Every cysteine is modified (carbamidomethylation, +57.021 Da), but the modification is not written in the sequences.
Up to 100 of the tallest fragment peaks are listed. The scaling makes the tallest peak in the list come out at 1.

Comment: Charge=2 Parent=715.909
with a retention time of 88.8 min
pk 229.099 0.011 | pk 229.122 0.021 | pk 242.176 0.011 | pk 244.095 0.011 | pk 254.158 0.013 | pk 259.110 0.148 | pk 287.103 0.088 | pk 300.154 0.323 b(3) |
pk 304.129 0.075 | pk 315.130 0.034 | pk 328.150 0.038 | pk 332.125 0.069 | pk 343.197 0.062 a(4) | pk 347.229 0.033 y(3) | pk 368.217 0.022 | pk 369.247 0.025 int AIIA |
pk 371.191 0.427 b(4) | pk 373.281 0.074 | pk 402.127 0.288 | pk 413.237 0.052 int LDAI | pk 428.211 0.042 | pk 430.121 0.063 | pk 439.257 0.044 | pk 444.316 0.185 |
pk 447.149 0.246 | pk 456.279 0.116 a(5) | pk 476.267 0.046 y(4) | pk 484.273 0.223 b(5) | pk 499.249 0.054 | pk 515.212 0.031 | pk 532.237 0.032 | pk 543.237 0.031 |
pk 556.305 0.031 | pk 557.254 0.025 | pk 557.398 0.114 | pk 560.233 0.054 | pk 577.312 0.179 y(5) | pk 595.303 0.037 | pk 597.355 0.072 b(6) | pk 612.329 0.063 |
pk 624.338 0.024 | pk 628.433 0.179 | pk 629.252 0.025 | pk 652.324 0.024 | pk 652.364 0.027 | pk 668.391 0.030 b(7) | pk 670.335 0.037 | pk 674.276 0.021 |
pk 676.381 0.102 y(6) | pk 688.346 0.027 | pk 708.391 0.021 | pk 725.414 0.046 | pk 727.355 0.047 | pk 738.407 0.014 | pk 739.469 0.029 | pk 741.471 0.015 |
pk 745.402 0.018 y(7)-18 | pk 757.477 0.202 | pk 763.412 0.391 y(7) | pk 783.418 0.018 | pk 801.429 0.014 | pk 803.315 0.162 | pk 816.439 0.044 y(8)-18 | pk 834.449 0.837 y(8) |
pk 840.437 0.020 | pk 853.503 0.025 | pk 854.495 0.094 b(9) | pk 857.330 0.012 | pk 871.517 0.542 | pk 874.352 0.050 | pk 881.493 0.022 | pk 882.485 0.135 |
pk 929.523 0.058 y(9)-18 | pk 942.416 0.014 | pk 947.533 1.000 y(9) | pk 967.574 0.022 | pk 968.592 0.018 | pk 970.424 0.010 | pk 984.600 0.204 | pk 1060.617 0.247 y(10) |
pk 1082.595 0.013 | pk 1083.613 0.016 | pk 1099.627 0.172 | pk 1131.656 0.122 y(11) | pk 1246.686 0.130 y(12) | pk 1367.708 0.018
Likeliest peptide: ALDAIIASVTESLK - 99%
Elemental formula: C63H111N15O22; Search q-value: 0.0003; Protein: DNA-binding protein HU-beta (hupB, P0ACF6); Location: 24-37; Neutral mass: 1429.803 Da; Order not shown by the fragments: A1-L2, S12-K14

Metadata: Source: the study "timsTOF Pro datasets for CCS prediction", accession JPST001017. Biological source: Escherichia coli. Tryptic digest of Escherichia coli proteins was fractionated by strong cation exchange (SCX) StageTips and measured on a trapped ion mobility instrument. The data serve to test a model that predicts peptide collision cross section (CCS) values. Sample details: run type: fraction series; extract: tryptic digest, SCX StageTip fractionation; fraction: SCX fraction 1. Protein cleavage by trypsin. Note that the instrument was timsTOF Pro.